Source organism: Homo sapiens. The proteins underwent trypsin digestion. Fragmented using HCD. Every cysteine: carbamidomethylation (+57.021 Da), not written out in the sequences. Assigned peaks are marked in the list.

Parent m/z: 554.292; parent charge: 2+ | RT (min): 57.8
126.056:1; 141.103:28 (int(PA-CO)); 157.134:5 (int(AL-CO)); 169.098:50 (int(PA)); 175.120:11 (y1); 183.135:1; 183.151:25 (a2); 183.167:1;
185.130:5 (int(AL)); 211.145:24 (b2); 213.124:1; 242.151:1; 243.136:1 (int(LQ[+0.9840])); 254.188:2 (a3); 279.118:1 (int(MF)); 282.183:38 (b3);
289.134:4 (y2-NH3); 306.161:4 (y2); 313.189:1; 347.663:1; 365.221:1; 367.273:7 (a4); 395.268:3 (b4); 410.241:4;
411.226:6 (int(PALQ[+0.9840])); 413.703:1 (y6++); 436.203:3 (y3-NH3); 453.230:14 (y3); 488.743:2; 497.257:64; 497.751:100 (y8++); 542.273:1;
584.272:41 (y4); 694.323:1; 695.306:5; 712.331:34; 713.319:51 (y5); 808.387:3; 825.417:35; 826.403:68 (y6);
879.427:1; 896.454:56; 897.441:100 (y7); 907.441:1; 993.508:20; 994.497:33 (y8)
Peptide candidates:
1) LPALQ[+0.9840]MFMR (confidence 98%)
Modified residues: deamidation on Q5
Formula: C50H82N12O12S2
Theoretical neutral mass: 1106.5617 Da
Share of listed intensity explained: 72%
Protein's organism: Homo sapiens